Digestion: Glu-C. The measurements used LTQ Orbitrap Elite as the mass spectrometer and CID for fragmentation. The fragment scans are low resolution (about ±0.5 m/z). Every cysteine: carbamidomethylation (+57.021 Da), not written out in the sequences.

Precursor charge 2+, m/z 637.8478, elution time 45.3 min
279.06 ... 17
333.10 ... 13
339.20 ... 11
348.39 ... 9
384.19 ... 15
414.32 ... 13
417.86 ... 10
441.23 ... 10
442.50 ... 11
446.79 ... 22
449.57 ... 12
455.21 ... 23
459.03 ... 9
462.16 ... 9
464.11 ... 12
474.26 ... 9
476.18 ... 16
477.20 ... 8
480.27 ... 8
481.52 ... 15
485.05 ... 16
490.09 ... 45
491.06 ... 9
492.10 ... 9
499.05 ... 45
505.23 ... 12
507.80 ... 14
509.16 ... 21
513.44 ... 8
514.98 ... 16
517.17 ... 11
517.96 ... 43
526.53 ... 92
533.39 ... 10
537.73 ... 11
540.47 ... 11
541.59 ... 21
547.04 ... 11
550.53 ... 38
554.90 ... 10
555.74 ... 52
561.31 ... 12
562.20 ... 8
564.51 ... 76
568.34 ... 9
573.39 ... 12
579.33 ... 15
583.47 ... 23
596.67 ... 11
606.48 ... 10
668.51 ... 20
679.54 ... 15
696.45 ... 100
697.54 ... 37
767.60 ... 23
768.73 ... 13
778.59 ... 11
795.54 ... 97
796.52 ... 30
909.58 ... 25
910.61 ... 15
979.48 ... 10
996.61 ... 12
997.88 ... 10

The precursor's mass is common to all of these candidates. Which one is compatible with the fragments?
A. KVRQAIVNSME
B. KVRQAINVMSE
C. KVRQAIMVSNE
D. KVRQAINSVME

Answer: A
b and y ions that find a matching peak: 14 for A, 9 for B, 10 for C and 11 for D.

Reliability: 0.99
Fragment ions: b6 at 696.45, b7 at 795.54, b10²⁺ at 564.51, b9²⁺ at 499.05, b6 M+1 at 697.54, b7 M+1 at 796.52, b8 at 909.58, b5 at 583.47, y2 at 279.06, y5 at 579.33, b3 at 384.19, b8 M+1 at 910.61, b9 at 996.61, y4-H2O at 462.16, y4 at 480.27